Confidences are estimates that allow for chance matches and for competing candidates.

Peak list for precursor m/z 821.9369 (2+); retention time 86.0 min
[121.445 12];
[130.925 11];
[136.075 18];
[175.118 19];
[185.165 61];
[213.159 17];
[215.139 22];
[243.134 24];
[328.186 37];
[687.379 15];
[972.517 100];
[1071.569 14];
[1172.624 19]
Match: ELLDTVGLDQALAER (prob. 90%)
Elemental formula: C70H119N19O26
Error: +1.1 ppm
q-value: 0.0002
Peak assignments: y_1 (175.12); y_6 (687.38); y_9 (972.52); y_10 (1071.57); y_11 (1172.62); b_2 (243.13); a_2 (215.14)

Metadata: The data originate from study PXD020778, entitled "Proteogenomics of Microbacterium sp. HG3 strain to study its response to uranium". Taxonomy: Microbacterium sp. The sample: strain: HG3. Enzyme used for proteolysis: trypsin. Mass spectrometer: Q Exactive HF.